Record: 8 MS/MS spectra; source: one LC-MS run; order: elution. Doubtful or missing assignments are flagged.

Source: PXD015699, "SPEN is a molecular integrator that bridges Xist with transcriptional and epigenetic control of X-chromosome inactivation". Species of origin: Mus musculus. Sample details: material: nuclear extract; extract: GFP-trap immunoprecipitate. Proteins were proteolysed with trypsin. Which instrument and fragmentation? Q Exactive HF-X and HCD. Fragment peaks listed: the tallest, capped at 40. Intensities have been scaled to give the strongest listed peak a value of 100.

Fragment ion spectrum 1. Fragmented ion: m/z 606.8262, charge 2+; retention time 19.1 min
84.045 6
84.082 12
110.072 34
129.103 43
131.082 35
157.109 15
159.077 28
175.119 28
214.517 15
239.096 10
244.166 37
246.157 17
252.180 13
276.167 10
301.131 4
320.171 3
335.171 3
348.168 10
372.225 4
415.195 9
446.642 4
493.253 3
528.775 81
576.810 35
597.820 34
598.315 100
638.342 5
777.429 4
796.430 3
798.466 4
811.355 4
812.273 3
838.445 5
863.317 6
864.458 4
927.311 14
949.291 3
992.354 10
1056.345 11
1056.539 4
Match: REEIPGREAR
How sure: 98%
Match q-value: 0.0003
Taxon: Mus musculus
Precursor neutral mass: 1211.638 Da
Fragment assignments: y1 (175.12), y2 (246.16), y7 (798.47), y9 (1056.54), y9 2+ (528.78), b3 (415.20), b7 (838.45), y1-H2O (157.11), parent-H2O 2+ (597.82), parent-NH3 2+ (598.32), immonium E-H2O (84.05)

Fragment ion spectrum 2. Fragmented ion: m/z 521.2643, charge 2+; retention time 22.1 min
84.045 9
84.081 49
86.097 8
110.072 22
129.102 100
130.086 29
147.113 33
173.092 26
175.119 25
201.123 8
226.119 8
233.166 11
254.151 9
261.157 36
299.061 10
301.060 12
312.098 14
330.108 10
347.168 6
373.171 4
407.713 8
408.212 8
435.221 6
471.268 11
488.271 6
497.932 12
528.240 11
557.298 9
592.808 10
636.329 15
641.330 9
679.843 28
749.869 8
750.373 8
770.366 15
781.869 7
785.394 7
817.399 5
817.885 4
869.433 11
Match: ATVELHEDK
How sure: 99%
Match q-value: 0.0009
Taxon: Mus musculus
Precursor neutral mass: 1040.514 Da
Fragment assignments: y1 (147.11), y4 (528.24), y5 (641.33), y6 (770.37), y7 (869.43), y7 2+ (435.22), b2 (173.09), y1-H2O (129.10), y1-NH3 (130.09), y3-H2O (373.17), b3-H2O (254.15), immonium E-H2O (84.05), immonium K-NH3 (84.08), immonium L/I (86.10), immonium H (110.07)

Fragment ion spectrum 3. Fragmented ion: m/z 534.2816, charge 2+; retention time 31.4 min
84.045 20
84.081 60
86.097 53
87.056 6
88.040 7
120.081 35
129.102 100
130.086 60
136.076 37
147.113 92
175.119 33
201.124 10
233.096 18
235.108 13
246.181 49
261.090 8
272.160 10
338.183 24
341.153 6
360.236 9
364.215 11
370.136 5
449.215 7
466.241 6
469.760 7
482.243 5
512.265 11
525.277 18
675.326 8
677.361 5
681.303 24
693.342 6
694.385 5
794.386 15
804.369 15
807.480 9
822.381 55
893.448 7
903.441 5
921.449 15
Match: EMIRYEVK
How sure: 99%
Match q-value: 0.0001
Taxon: Mus musculus
Precursor neutral mass: 1066.549 Da
Fragment assignments: y1 (147.11), y2 (246.18), y5 (694.39), y6 (807.48), y7 2+ (469.76), b2 (261.09), b5 (693.34), b6 (822.38), b7 (921.45), y1-H2O (129.10), y1-NH3 (130.09), y5-NH3 (677.36), b4-H2O (512.27), b5-H2O (675.33), b6-H2O (804.37), b7-H2O (903.44), a2 (233.10), a6 (794.39), parent-H2O 2+ (525.28), int. RYE (449.22), immonium E-H2O (84.05), immonium K-NH3 (84.08), immonium L/I (86.10), immonium Y (136.08)

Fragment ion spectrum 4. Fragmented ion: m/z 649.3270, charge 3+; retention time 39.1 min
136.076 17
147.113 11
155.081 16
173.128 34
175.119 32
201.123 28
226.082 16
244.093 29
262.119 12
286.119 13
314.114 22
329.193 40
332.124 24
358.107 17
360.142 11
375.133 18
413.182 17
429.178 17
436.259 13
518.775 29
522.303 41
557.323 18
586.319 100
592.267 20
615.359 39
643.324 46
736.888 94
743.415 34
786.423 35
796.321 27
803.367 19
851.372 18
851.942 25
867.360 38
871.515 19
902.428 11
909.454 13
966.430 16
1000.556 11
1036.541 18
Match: QDMVTEELEKQGTKPGR
How sure: 99%
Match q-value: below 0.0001
Taxon: Mus musculus
Precursor neutral mass: 1944.959 Da
Fragment assignments: y1 (175.12), y3 (329.19), y6 (615.36), y7 (743.42), y8 (871.52), y8 2+ (436.26), y9 (1000.56), y10 2+ (557.32), y13 2+ (736.89), y14 2+ (786.42), y15 2+ (851.94), y16 2+ (909.45), b2 (244.09), b3 (375.13), b2-H2O (226.08), b3-NH3 (358.11), parent-H2O 3+ (643.32), int. PG (155.08), int. VT-CO (173.13), int. VT (201.12), int. TEE (360.14)

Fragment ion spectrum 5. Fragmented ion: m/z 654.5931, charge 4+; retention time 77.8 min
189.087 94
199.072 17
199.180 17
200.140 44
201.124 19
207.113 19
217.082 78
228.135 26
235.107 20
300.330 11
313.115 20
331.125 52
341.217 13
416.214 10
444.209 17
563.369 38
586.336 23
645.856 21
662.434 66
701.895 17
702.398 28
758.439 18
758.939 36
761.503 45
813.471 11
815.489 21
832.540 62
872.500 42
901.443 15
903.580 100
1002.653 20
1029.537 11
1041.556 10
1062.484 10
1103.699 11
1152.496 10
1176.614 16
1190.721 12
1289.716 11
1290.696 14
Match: SENLGQGDKADYFSTVAAVVFLRK
How sure: 90%
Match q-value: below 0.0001
Taxon: Mus musculus
Precursor neutral mass: 2614.343 Da
Fragment assignments: y4 (563.37), y5 (662.43), y6 (761.50), y7 (832.54), y8 (903.58), y9 (1002.65), y10 (1103.70), y11 (1190.72), b2 (217.08), b3 (331.13), b4 (444.21), y3-NH3 2+ (200.14), b2-H2O (199.07), b3-H2O (313.12), a2 (189.09), a4 (416.21), int. TV (201.12), int. FS-CO (207.11), int. NL (228.14), int. FS (235.11), int. VAAV (341.22)

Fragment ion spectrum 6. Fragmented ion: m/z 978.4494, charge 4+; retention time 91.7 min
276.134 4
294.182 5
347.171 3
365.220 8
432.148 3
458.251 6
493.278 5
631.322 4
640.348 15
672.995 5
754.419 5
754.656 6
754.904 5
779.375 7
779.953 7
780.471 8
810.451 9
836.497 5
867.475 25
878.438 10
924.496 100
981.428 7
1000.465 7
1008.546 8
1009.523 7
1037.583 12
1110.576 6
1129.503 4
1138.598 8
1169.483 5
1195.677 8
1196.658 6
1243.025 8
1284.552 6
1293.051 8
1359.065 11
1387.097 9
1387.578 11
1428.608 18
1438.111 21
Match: (+42.01)-M(+15.99)EEYAREPCPWRIVDDCGGAFTMGTIGGGIFQAFK
How sure: 45%
Also possible: (+42.01)-MEEYAREPCPWRIVDDCGGAFTM(+15.99)GTIGGGIFQAFK (confidence 40%)
Same sequence; the site is what is uncertain.
Taxon: Mus musculus
Precursor neutral mass: 3909.768 Da
Fragment assignments (first sequence): y2 (294.18), y3 (365.22), y4 (493.28), y5 (640.35), y7 (810.45), y8 (867.48), y9 (924.50), y10 (1037.58), b22 2+ (1293.05), b24 2+ (1387.10), b25-H2O 2+ (1428.61), int. FQ (276.13), int. FQA (347.17)

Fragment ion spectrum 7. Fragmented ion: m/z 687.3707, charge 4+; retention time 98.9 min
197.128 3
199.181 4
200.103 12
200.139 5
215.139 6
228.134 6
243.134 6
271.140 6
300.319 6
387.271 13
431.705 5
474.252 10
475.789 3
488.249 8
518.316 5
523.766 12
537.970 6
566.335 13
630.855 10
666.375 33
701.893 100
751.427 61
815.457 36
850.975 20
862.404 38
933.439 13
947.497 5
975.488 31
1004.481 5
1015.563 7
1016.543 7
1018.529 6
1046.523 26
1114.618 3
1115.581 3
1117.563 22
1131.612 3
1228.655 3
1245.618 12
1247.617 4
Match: LENRYDALAAQVAAEVQFVRDLVR
How sure: 90%
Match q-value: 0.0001
Taxon: Mus musculus
Precursor neutral mass: 2745.454 Da
Fragment assignments: y3 (387.27), y9 2+ (566.34), y10 2+ (630.86), y11 2+ (666.38), y12 2+ (701.89), y13 2+ (751.43), y14 2+ (815.46), y15 2+ (850.98), b2 (243.13), b7 (862.40), b7 2+ (431.71), b8 (975.49), b8 2+ (488.25), b9 (1046.52), b9 2+ (523.77), b10 (1117.56), b11 (1245.62), y8-NH3 (1015.56), a2 (215.14), a8 (947.50), a9 (1018.53), int. AQ (200.10), int. QV-CO (200.14), int. QV (228.13), int. AAQ (271.14)

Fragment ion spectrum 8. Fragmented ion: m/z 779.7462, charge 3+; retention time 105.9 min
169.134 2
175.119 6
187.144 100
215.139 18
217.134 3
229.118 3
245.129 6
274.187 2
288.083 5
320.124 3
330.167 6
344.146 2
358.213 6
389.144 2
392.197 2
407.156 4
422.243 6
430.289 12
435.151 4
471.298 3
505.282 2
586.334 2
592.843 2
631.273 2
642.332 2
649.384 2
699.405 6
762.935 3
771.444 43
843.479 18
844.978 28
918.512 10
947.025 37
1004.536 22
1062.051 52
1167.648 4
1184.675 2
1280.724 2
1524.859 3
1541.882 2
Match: TLDDGFFPFIILDAINDRVR
How sure: 99%
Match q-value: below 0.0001
Taxon: Mus musculus
Precursor neutral mass: 2336.217 Da
Fragment assignments: y1 (175.12), y2 (274.19), y3 (430.29), y7 (843.48), y7 2+ (422.24), y10 (1184.68), y10 2+ (592.84), y11 2+ (649.38), y13 (1541.88), y13 2+ (771.44), y14 2+ (844.98), y15 2+ (918.51), y16 2+ (947.03), y17 2+ (1004.54), y18 2+ (1062.05), b2 (215.14), b3 (330.17), y5-NH3 (642.33), y10-NH3 (1167.65), y11-NH3 (1280.72), y13-NH3 (1524.86), y13-NH3 2+ (762.94), b6-H2O (631.27), a2 (187.14), int. FP-CO (217.13), int. LD (229.12), int. FP (245.13), int. DDG (288.08), int. DGF (320.12), int. LDD (344.15), int. PFI (358.21), int. FFP (392.20), int. DDGF (435.15), int. PFII (471.30), int. FPFI (505.28), int. PFIILD (699.41)